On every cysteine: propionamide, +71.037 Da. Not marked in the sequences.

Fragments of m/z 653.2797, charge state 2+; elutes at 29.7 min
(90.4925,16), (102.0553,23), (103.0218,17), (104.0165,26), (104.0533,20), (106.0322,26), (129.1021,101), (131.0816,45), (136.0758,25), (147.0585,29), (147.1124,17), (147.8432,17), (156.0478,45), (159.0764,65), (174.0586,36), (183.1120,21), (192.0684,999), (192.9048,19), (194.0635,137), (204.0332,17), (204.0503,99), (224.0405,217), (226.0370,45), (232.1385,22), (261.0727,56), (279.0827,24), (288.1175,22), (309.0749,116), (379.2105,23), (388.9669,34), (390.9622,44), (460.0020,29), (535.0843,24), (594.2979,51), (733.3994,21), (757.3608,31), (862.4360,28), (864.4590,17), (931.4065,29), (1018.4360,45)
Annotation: 232.14 (y2) | 379.21 (y3) | 594.30 (y5) | 757.36 (y6) | 931.41 (y7) | 1018.44 (y8) | 159.08 (b2) | 288.12 (b3) | 131.08 (a2) | 102.06 (imm. E) | 136.08 (imm. Y)
Hits: {"SAESCYSQFGR": "good"}
Modified residues: only the fixed ones | Molecular formula: C54H80N16O20S | Calculated mass: 1304.5456 Da | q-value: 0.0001 | Protein: Histone-lysine N-methyltransferase SETD2 (Setd2, E9Q5F9) | Location: 1115-1125 | Species: Mus musculus | Neutral mass: 1304.545 Da

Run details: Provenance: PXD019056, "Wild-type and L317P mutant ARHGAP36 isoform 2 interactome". Sample from Mus musculus. The study asks which proteins preferentially bind active ARHGAP36 isoform 2, a Gli-activating GAP-like protein. NIH-3T3 fibroblasts were retrovirally transduced with LAP-tagged wild-type or inactive L317P mutant ARHGAP36, and interactors were isolated by tandem affinity purification and compared by spectral counting. Recorded for this sample: strain: NIH-3T3; material: fibroblast cells; treatment: retroviral transduction of ARHGAP36-LAP; time: 24 hours after transduction; medium: DMEM with 10% calf serum; extract: LAP tandem affinity purification (anti-GFP and S-protein beads), on-bead digest. Protease used: trypsin.